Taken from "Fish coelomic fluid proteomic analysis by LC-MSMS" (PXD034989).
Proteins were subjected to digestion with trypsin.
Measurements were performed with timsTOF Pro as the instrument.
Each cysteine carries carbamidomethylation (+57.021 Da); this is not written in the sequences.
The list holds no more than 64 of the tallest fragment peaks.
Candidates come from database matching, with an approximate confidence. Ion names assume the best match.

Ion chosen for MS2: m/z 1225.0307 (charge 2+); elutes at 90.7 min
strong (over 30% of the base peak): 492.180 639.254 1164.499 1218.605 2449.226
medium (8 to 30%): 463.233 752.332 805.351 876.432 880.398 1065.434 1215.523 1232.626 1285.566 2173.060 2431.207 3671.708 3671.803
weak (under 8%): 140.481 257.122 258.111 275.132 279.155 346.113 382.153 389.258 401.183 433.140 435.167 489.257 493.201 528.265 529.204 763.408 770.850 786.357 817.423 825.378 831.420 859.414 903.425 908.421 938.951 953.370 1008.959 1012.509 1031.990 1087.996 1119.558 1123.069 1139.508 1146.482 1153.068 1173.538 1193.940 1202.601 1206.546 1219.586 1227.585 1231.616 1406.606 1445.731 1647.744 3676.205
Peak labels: y2 275.13 | y3 435.17 | y4 492.18 | y5 639.25 | y6 752.33 | y7 880.40 | y10 1285.57 | b7 805.35 | b9 1065.43 | b10 1164.50 | b12 1406.61 | y2-H2O 257.12 | y2-NH3 258.11 | b10-H2O 1146.48 | int GCQ 346.11
Ranked matches:
  ITCLGMEEMVNQYQLFGCQQ | 99%
PTMs: only the fixed ones; Mass error: -4.6 ppm; Bonds covered: 10 of 19; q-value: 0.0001; Observed mass: 2448.047 Da
Likely interfering peptide: YIWINWQNIPEASANNFQIK (2+, m/z 1225.11): b3 463.23 | y6 763.41 | b6 876.43 | y11 1218.61 | b9 1231.62 | y13 1445.73 | y18 2173.06